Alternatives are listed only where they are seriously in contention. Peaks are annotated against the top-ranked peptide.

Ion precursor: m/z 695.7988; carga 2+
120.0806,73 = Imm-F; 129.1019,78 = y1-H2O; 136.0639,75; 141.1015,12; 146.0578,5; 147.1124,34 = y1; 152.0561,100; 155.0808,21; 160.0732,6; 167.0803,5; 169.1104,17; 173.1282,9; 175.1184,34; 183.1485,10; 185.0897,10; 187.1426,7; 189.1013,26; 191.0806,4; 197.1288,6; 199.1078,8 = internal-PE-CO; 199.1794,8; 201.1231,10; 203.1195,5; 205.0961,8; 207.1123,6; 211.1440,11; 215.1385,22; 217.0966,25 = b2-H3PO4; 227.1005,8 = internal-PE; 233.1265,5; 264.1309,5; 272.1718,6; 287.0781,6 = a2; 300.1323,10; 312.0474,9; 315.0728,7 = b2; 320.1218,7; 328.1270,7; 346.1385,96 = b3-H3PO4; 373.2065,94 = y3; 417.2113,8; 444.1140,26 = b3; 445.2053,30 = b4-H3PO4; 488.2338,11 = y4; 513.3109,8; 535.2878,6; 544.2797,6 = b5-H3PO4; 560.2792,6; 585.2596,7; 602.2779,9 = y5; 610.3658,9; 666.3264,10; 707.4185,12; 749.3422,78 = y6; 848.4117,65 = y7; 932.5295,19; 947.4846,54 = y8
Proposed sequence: S[+79.9663]FEVVFNDPEK [0.99]
Modifications: phosphorylation on S1
Chemical formula: C60H88N13O23P
Error: -1.7 ppm
Explained intensity: 56%
Backbone bonds with an ion: 8 of 10
Protein: Thioredoxin-interacting protein (TXNIP, Q9H3M7)
Location: 9-19
Precursor neutral mass: 1389.583 Da

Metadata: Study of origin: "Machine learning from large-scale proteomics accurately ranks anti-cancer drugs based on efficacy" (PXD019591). The sample was taken from Homo sapiens. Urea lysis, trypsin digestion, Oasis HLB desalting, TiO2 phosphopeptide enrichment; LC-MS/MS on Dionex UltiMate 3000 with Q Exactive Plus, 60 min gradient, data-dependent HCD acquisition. The sample: material: cancer cell line. Protease: trypsin. Spectra from Q Exactive Plus.